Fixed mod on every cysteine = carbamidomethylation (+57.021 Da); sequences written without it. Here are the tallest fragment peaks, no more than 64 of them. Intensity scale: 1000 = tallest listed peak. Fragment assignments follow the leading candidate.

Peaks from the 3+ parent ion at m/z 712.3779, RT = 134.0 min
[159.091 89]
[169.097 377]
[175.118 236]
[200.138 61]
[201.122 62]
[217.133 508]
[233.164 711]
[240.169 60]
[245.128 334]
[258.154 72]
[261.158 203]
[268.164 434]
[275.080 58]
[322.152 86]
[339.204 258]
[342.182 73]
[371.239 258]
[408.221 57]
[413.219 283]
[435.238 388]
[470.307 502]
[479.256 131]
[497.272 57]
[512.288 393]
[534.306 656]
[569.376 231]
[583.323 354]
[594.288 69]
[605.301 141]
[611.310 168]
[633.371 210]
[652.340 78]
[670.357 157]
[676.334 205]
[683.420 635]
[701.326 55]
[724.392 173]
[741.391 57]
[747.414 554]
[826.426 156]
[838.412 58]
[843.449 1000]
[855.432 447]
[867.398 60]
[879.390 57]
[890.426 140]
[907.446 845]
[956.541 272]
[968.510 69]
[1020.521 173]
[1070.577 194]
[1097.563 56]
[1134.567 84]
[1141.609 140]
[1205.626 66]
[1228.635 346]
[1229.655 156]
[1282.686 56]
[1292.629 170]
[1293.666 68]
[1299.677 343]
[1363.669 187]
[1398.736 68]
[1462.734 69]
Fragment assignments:
  175.118 y1
  233.164 a2
  258.154 y2-CH4SO
  261.158 b2
  268.164 internal-PAV
  322.152 y2
  339.204 internal-PAVA
  342.182 internal-PFP
  371.239 y3-CH4SO
  413.219 internal-PFPA
  435.238 y3
  470.307 y4-CH4SO
  497.272 internal-PAVASA
  512.288 internal-PFPAV
  534.306 y4
  569.376 y5-CH4SO
  583.323 internal-PFPAVA
  633.371 y5
  683.420 y6-CH4SO
  747.414 y6
  843.449 y7-CH4SO
  890.426 y7-NH3
  907.446 y7
  1020.521 y8
  1070.577 y9-CH4SO
  1097.563 b11-H2O
  1134.567 y9
  1141.609 y10-CH4SO
  1205.626 y10
  1228.635 y11-CH4SO
  1292.629 y11
  1299.677 y12-CH4SO
  1363.669 y12
  1398.736 y13-CH4SO
  1462.734 y13
Match: FIPFPAVASANICNVVLM[+15.9949]R, 0.99
Mods: oxidation on M18; Elemental formula: C97H155N25O25S2; Monoisotopic mass: 2134.1067 Da; Error: +2.4 ppm; Intensity explained: 71%; Bonds covered: 14 of 18; Organism: Mytilus edulis; Neutral mass: 2134.112 Da; Order taken from the database: F1-I2, P3-A6

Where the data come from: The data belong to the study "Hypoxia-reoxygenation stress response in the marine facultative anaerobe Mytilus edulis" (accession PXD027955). The sample material stems from Mytilus edulis. Recorded for this sample: material: digestive gland mitochondria; extract: phosphoprotein enrichment; treatment: hypoxia-reoxygenation (10 min anoxia, 15 min reoxygenation). Proteins were proteolysed with trypsin. Data were collected on Q Exactive.